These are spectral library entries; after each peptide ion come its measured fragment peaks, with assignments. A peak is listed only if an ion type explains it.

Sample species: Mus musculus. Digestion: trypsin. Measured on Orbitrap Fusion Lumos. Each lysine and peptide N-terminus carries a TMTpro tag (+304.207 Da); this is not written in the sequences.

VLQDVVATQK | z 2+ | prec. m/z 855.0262
305.21 42 tag ion
376.29 40 a1
404.28 100 b1
451.32 68 y1
456.25 4 internal-LQDV
517.37 32 b2
562.35 10 y2-NH3
579.38 35 y2
645.42 24 b3
680.42 61 y3
733.45 5 y4-H2O
751.46 77 y4
760.45 100 b4
831.53 9 a5
846.02 5 prec-H2O++
850.53 46 y5
859.52 66 b5
931.59 5 y6-H2O
949.60 29 y6
958.59 74 b6
1029.62 46 b7
1064.62 17 y7
1112.66 12 b8-H2O
1130.67 19 b8
1192.68 22 y8
1240.72 7 b9-H2O
1258.73 11 b9
1305.77 38 y9
Estimated confidence: 99%